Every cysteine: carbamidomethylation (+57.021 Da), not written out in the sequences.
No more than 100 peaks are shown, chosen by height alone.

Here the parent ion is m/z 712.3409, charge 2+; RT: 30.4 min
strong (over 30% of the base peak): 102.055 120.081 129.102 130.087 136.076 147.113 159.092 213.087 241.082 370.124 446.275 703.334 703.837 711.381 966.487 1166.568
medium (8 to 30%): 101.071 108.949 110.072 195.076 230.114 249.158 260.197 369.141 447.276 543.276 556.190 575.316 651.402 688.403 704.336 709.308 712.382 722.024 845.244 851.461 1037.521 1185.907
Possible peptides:
1. QEEADYIEWLK | 0.99
PTMs: none
Elemental formula: C65H94N14O22
Theoretical neutral mass: 1422.6667 Da
Explained intensity: 77%
Protein: Protein KRI1 homolog (KRI1, Q8N9T8)
Location: 197-207
Residues whose order the peaks leave open: Q1-E2
Labelled peaks:
101.071  a1
102.055  immonium E
129.102  y1-H2O
130.087  y1-NH3
136.076  immonium Y
147.113  y1
159.092  immonium W
230.114  a2
241.082  b2-NH3
260.197  y2
369.141  b3-H2O
370.124  b3-NH3
446.275  y3
447.276  y3 13C
556.190  b5-NH3
575.316  y4
688.403  y5
703.334  p-H2O++
703.837  p-H2O++ 13C
704.336  p-H2O++ 13C2
851.461  y6
966.487  y7
1037.521  y8
1166.568  y9

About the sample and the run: Organism: Homo sapiens. The sample: run type: fraction series; strain: Hep3B; material: cells; health: hepatocellular carcinoma; method: Q Exactive, data-dependent LC-MS/MS; fraction: fraction 24. The fragments were produced by HCD.